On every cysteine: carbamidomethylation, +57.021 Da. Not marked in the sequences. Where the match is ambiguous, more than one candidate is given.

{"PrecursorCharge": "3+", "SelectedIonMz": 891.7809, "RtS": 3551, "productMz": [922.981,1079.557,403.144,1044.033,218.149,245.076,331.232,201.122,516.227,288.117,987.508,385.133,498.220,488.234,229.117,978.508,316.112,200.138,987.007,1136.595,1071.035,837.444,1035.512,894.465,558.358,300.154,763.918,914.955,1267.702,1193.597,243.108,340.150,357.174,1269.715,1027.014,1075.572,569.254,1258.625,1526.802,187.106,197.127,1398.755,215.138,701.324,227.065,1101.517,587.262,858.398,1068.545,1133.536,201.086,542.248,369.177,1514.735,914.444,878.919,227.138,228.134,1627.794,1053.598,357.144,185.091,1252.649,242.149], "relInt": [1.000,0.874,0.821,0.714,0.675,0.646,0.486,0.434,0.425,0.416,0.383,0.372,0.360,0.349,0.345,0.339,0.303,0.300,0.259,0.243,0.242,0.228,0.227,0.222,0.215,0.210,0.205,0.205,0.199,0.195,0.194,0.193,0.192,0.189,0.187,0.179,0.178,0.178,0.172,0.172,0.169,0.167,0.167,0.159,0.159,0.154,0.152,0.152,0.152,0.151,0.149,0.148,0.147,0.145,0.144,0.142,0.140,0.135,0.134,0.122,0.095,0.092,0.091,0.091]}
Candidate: SAEDLANQGNFQEAQNRIENIIAK (very strong, 99%)
Modified residues: none | Formula: C112H181N35O41 | Share of listed intensity explained: 76% | Bond coverage: 14 of 23 | Protein: VWFA domain-containing protein (PHATRDRAFT_54892, B7G6X2) | Taxon: Phaeodactylum tricornutum | Order not shown by the fragments: S1-E3, A14-E19, N20-I21, A23-K24
Peak annotations:
200.138  y2-H2O
201.086  int(AE)
201.122  y2-NH3
218.149  y2
227.065  int(ED-H2O)
228.134  int(NI)
229.117  int(DL)
243.108  int(NQ)
245.076  int(ED)
288.117  b3
300.154  int(DLA)
316.112  int(AED)
331.232  y3
357.174  int(IEN)
385.133  b4-H2O
403.144  b4
488.234  a5
498.220  b5-H2O
516.227  b5
558.358  y5
569.254  b6-H2O
587.262  b6
763.918  y13++
837.444  y14++
894.465  y15++
922.981  y16++
978.508  y17-NH3++
987.007  y17++
987.508  y17++ iso1
1035.512  y18-NH3++
1044.033  y18++
1053.598  y9-NH3
1071.035  y19-NH3++
1079.557  y19++
1193.597  y21++
1269.715  y11
1398.755  y12
1526.802  y13

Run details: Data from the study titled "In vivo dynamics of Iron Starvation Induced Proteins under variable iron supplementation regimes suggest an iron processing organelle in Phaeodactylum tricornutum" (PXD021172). Source species: Phaeodactylum tricornutum. Conditions of this sample: material: cells. Proteolysis: trypsin. Instrument used: Q Exactive Plus.